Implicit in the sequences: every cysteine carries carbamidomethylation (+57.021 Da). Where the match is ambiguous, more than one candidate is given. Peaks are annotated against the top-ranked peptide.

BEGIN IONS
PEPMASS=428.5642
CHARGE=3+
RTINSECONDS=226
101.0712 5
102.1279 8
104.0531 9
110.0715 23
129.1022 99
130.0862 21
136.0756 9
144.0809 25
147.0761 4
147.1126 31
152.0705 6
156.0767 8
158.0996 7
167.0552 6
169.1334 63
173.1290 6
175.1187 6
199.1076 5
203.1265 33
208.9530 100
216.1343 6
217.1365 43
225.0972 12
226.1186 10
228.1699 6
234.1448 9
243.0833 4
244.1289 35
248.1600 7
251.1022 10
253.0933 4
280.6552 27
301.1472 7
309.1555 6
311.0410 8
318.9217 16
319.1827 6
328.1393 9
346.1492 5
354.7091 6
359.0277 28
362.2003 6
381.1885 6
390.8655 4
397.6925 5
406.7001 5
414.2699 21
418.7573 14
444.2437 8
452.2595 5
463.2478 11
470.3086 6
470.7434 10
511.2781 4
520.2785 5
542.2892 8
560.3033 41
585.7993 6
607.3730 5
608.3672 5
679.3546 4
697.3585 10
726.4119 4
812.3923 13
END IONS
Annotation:
147.1126 → y1
234.1448 → y2
362.2003 → y3
463.2478 → y4
560.3033 → y5
280.6552 → y5^2+
697.3585 → y6
812.3923 → y7
406.7001 → y7^2+
470.7434 → y8^2+
520.2785 → y9^2+
585.7993 → y10^2+
390.8655 → y10^3+
129.1022 → y1-18
130.0862 → y1-17
216.1343 → y2-18
542.2892 → y5-18
679.3546 → y6-18
397.6925 → y7-18^2+
511.2781 → y9-18^2+
217.1365 → a2
381.1885 → internal-KN(+0.98)H
101.0712 → immonium Q
104.0531 → immonium M
110.0715 → immonium H
Match: IMVKN(+0.98)HPTQSK, 0.99
PTMs: deamidation on N5
Monoisotopic mass: 1282.6704 Da
Error: +0.3 ppm
Share of listed intensity explained: 44%
Backbone bonds with an ion: 10 of 10
Precursor neutral mass: 1282.671 Da
Residues whose order the peaks leave open: none

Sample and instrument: Source species: Salmo salar. Proteolysis: trypsin. Which instrument and fragmentation? Q Exactive and HCD.